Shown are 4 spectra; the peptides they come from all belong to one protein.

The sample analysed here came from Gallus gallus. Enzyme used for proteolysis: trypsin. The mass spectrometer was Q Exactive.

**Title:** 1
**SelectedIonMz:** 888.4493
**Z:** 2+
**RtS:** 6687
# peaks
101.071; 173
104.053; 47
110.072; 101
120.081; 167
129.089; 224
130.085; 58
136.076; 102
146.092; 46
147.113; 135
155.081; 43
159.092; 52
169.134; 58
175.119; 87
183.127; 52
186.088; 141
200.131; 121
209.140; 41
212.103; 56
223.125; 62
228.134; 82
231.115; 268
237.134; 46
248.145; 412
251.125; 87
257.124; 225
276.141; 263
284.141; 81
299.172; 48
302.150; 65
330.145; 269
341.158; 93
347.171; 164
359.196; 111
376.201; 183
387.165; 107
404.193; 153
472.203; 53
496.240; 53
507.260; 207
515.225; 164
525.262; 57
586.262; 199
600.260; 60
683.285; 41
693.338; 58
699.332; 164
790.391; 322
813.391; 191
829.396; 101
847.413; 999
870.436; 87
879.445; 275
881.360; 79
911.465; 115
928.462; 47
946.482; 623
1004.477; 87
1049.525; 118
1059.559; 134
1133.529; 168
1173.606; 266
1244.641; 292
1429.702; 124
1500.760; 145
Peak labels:
101.071 → a1
104.053 → immonium M
120.081 → immonium F
130.085 → y1-NH3
147.113 → y1
155.081 → internal-GP
159.092 → immonium W
186.088 → internal-GQ
228.134 → internal-NI
257.124 → internal-AGQ
284.141 → internal-PW
299.172 → internal-ANI
330.145 → b3-NH3
341.158 → internal-GPW
347.171 → b3
359.196 → y3-NH3
387.165 → b4-NH3
404.193 → b4
472.203 → internal-GPWM
507.260 → y4
515.225 → b5-NH3
586.262 → b6-NH3
693.338 → y5
790.391 → y6
813.391 → b8-NH3
829.396 → y7-H2O
847.413 → y7
879.445 → prec-H2O++
911.465 → b9-H2O
928.462 → y8-H2O
946.482 → y8
1059.559 → y9
1173.606 → y10
1244.641 → y11
1500.760 → y14
Interpretation: QFAGQANIVGPWMQTK, 0.99

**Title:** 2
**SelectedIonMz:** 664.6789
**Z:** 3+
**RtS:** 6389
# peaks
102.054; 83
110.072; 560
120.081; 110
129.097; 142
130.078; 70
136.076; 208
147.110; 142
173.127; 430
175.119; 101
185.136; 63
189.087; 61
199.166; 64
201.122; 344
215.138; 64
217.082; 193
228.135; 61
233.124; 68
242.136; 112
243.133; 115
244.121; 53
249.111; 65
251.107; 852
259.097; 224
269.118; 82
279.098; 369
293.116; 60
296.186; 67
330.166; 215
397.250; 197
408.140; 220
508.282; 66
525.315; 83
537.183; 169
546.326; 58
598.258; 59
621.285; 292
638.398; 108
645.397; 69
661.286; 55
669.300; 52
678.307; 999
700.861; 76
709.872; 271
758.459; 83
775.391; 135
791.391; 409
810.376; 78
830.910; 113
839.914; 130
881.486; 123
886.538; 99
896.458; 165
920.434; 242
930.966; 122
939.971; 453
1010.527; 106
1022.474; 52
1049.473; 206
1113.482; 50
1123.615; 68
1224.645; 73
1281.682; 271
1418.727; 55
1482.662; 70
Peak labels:
102.054 → immonium E
110.072 → immonium H
147.110 → y1
173.127 → a2
201.122 → b2
330.166 → internal-SIE
397.250 → y3
508.282 → y4-NH3
525.315 → y4
638.398 → y5
669.300 → b12-NH3++
700.861 → y12-H2O++
709.872 → y12++
775.391 → y13++
830.910 → y14-H2O++
839.914 → y14++
881.486 → y7
896.458 → y15++
930.966 → y16-H2O++
939.971 → y16++
1010.527 → y8
1123.615 → y9
1224.645 → y10
1281.682 → y11
1418.727 → y12
Interpretation: ISIEMHGTLEDQLQHLK, 0.99
Probable second peptide in the scan: DYEEIGPSIC[Methylthio]R [z=2] - y1 175.119, b2 279.098, b3 408.140, b4 537.183, y5 621.285, y6 678.307, y7 791.391, y8 920.434, y9 1049.473

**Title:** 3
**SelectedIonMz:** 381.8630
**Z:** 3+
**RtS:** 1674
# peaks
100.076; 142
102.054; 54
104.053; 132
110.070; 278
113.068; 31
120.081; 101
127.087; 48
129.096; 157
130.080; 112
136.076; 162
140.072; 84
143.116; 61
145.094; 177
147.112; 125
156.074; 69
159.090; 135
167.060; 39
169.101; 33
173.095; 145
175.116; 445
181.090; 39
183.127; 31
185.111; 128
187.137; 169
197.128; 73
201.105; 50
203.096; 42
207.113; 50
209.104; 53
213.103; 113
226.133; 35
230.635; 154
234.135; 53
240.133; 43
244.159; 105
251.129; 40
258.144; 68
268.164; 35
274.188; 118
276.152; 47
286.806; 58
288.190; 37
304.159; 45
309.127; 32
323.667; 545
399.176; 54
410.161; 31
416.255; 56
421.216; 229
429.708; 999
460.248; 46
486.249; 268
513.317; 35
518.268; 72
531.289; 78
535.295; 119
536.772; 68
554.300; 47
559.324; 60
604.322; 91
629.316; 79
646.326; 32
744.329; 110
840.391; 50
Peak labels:
102.054 → immonium E
175.116 → y1
230.635 → y3++
268.164 → b3-H2O
286.806 → y7+++
304.159 → y2
323.667 → y5++
429.708 → y7++
486.249 → y8++
536.772 → y9++
646.326 → y5
744.329 → y6-NH3
840.391 → y7-H2O
Interpretation: ATLPDADRER, 0.99

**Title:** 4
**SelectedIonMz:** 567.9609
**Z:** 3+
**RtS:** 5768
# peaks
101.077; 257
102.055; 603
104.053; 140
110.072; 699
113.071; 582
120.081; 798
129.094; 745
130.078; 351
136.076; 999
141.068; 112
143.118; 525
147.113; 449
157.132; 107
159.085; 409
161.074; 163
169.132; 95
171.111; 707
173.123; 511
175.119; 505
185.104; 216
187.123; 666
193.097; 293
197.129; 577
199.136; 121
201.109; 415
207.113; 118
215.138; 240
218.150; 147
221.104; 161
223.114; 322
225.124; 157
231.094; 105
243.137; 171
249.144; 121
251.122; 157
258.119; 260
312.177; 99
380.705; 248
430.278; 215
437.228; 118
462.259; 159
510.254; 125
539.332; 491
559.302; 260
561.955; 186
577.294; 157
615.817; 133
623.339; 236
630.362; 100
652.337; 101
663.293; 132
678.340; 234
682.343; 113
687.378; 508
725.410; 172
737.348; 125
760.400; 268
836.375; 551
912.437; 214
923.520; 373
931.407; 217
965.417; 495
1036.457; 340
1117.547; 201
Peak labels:
102.055 → immonium E
110.072 → immonium H
136.076 → immonium Y
147.113 → y1
218.150 → y2
225.124 → b2-NH3
312.177 → y5++
380.705 → y6++
510.254 → y4
561.955 → prec-H2O+++
615.817 → y10++
623.339 → y5
652.337 → b11-H2O++
682.343 → b6-H2O
760.400 → y6
1117.547 → y9
Interpretation: QLETIDELHLEYAK, 0.99

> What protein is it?
Alpha-actinin-4 (ACTN4, Q90734).

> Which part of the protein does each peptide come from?
QLETIDELHLEYAK (515-528), ATLPDADRER (568-577), QFAGQANIVGPWMQTK (646-661), ISIEMHGTLEDQLQHLK (668-684).

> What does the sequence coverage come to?
Sequence coverage: 57/904 residues, 6%.